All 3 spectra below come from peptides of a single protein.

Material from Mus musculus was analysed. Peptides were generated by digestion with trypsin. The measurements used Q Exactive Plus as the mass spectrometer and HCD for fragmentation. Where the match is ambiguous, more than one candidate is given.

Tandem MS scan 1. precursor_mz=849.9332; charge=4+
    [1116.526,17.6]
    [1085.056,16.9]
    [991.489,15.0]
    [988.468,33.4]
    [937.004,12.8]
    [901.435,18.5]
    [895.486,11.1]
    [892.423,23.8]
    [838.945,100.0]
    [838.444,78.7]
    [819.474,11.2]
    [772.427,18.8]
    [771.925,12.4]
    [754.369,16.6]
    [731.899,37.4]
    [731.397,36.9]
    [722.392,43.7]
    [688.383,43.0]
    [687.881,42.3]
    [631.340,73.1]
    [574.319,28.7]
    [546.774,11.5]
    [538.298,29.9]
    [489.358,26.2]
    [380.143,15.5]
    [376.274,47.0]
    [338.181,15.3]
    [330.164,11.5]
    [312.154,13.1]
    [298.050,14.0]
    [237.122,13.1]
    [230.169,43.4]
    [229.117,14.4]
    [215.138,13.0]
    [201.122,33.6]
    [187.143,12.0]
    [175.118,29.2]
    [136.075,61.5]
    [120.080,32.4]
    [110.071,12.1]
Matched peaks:
175.118: y1 +R
338.181: y2 +Y
538.298: y4 +TV
754.369: y6 +TD
901.435: y7 +F
988.468: y8 +S
1116.526: y9 +Q
574.319: b6++
631.340: b7++ +N
687.881: b8++ +L
731.397: b9++ +S
838.444: b11++ +VD
722.392: b9-H2O++
771.925: b10-H2O++
937.004: b13-NH3++
187.143: internal-LT-CO
201.122: internal-LS
215.138: internal-LT
229.117: internal-DL
312.154: internal-DLT-H2O
330.164: internal-DLT
380.143: internal-TYD
120.080: immonium F
136.075: immonium Y
230.169: cleaved tag
688.383: b8++ iso1
731.899: b9++ iso1
772.427: b10-H2O++ iso1
838.945: b11++ iso1
Best candidate: (tmt)-K(tmt)TENSENLSVDLTYDIQSFTDTVYR (confidence 0.99)

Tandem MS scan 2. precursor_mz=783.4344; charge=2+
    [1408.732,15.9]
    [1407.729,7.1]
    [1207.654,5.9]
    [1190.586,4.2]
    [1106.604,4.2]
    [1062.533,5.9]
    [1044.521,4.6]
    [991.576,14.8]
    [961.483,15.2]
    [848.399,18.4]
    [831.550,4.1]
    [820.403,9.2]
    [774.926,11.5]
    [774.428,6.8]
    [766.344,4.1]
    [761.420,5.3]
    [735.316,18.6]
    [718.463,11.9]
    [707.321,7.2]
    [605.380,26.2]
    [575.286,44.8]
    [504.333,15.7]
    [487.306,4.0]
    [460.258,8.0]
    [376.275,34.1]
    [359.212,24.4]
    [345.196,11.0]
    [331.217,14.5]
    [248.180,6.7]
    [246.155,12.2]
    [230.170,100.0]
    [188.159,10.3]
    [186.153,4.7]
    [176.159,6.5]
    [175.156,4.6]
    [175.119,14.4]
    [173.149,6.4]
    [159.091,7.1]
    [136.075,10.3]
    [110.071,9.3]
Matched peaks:
376.275: y1 +K(tmt)
504.333: y2 +Q
605.380: y3 +T
718.463: y4 +L
831.550: y5 +L
991.576: y6 +C(cam)
1106.604: y7 +D
1207.654: y8 +T
359.212: b1 +(tmt)-E
460.258: b2 +T
575.286: b3 +D
735.316: b4 +C(cam)
848.399: b5 +L
961.483: b6 +L
1062.533: b7 +T
1190.586: b8 +Q
487.306: y2-NH3
1044.521: b7-H2O
331.217: a1
707.321: a4
820.403: a5
774.428: p-H2O++
774.926: p-NH3++
230.170: cleaved tag
Best candidate: (tmt)-ETDC(cam)LLTQK(tmt) (confidence 0.99)

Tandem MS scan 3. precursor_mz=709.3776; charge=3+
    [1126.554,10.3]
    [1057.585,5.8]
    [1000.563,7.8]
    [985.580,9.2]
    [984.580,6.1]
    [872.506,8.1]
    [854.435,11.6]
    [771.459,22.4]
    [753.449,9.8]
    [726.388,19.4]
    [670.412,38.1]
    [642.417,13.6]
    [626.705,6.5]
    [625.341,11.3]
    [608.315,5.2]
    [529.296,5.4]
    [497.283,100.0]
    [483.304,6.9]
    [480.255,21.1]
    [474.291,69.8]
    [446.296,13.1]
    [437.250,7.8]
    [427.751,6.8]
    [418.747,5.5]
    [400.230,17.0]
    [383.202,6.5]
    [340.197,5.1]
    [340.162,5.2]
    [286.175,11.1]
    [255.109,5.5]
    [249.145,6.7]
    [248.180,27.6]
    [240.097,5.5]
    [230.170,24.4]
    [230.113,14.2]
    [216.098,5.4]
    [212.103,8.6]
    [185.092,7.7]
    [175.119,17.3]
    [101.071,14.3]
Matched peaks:
175.119: y1 +R
400.230: y3 +PQ
497.283: y4 +P
249.145: y4++
625.341: y5 +Q
726.388: y6 +T
1126.554: y10
474.291: b2 +(tmt)-PF
670.412: b4 +PV
771.459: b5 +T
872.506: b6 +T
1000.563: b7 +Q
1057.585: b8 +G
383.202: y3-NH3
480.255: y4-NH3
608.315: y5-NH3
753.449: b5-H2O
446.296: a2
642.417: a4
212.103: internal-TQ-H2O
216.098: internal-SQ
230.113: internal-TQ
101.071: immonium Q
230.170: cleaved tag
Best candidate: (tmt)-PFPVTTQGSQQTQPPQR (confidence 0.99)

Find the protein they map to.
Poly(A) polymerase alpha (Papola, Q61183).

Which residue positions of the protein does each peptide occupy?
PFPVTTQGSQQTQPPQR (2-18), ETDCLLTQK (33-41), KTENSENLSVDLTYDIQSFTDTVYR (445-469).

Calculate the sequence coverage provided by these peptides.
The peptides cover 51 of the 739 residues, i.e. 7%.